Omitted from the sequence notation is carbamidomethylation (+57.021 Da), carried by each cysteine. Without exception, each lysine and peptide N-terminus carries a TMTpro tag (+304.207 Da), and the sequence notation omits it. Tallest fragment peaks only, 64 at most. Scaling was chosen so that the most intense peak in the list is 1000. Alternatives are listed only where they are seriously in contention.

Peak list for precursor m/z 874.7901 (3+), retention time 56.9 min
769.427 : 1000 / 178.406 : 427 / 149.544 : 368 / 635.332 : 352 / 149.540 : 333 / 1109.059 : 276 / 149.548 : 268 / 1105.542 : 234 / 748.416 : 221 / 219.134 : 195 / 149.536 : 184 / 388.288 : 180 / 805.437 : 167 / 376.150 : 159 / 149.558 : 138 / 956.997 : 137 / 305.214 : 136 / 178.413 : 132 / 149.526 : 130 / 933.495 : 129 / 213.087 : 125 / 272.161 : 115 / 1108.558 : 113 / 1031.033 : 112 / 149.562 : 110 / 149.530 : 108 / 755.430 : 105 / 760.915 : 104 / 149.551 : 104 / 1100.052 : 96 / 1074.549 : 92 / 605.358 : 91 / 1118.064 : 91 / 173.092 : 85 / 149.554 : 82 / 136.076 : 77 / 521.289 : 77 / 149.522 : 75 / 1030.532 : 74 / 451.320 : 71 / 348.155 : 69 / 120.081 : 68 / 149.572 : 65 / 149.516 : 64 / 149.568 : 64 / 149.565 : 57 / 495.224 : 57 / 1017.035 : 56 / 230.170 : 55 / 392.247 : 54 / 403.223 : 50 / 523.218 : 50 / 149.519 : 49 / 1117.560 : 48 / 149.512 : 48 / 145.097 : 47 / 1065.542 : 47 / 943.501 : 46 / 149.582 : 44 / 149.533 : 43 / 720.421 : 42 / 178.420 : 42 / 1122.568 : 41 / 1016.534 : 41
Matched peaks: 120.081 immonium F | 136.076 immonium Y | 145.097 internal-AT-CO | 173.092 internal-AT | 213.087 internal-PD | 219.134 y2+ | 272.161 y3-H2O+ | 305.214 intact tag | 376.150 internal-PDY | 392.247 b1+ | 521.289 b2+ | 523.218 internal-PDYF | 605.358 internal-GDK | 635.332 b3+ | 720.421 a4+ | 748.416 b4+ | 760.915 b9-NH3++ | 769.427 b9++ | 805.437 b5+ | 933.495 b6+ | 956.997 b12++ | 1030.532 b13++ | 1031.033 b13++ iso1 | 1065.542 b14-NH3++ | 1105.542 b8+ | 1108.558 b15-H2O++ | 1109.059 b15-NH3++ | 1117.560 b15++ | 1118.064 b15++ iso1
Call: SENLGQGDKPDYFSSVATV (prob. 99%)
Mods: only the fixed ones; Formula: C103[13C]14H182N24[15N]4O39; Theoretical neutral mass: 2621.3470 Da; Matched intensity: 53%; Backbone bonds with an ion: 12 of 18; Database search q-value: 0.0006; Protein match: Replication protein A 70 kDa DNA-binding subunit (RPA1, P27694); Species: Homo sapiens; Precursor neutral mass: 2621.348 Da; Residues the ladder does not order: G7-D8, P10-Y12, V16-A17, T18-V19

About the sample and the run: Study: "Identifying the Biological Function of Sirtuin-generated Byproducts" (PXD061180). Derived from Homo sapiens. Sample details: strain: HCT116; material: cell lysate; extract: soluble fraction after 48-58 °C heat gradient; multiplexed treatments: water control, O-acetyl-ADP-ribose, ADP-ribose, nicotinamide, NAD, AMP (1 mM each). The enzyme used for digestion was trypsin. MS instrument: Orbitrap Fusion Lumos | fragmentation: HCD.